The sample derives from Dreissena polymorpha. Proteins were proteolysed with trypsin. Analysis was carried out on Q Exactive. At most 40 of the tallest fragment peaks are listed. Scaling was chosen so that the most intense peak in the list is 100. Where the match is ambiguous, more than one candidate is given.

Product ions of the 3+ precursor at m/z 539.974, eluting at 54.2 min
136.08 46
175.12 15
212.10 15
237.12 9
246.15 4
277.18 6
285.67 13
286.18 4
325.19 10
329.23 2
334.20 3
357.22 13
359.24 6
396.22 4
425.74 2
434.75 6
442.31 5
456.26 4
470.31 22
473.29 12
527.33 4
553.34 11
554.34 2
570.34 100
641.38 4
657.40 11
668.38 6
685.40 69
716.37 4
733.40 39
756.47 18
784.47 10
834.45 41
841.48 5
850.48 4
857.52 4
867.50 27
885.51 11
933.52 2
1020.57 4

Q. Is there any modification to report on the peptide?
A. The answer is no.

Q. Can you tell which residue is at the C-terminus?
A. It is arginine (R).

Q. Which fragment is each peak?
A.
mz,ion
570.34,y5
685.40,b6
136.08,Y immonium
834.45,y7
733.40,y6
867.50,b8-H2O
470.31,b4
756.47,a7
175.12,y1
212.10,internal PN
285.67,y5++
357.22,b3
473.29,y4
553.34,b5-H2O
657.40,a6
885.51,b8
325.19,internal PNL
784.47,b7
668.38,b6-NH3
359.24,y3
434.75,b8-NH3++
277.18,b5-H2O++
442.31,a4
857.52,a8
716.37,y6-NH3
456.26,y4-NH3
246.15,y2
396.22,internal PNLA
334.20,b6-H2O++
329.23,a3
933.52,y8

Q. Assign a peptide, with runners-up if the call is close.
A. RSILTNVTYPNLAR
Confidence: high

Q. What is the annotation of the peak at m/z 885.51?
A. m/z 885.51 is labelled b8, which refers to the first 8 residues (RSILTNVT), charge 1+.

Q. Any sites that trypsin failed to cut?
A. After R1; 1 in total.

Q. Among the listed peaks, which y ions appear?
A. y1, y2, y3, y4, y5, y6, y7 and y8.

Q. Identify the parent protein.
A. Jacalin-type lectin domain-containing protein (DPMN_031971, A0A9D4RJL3), residues 193 to 206 (shared; other genes: 3).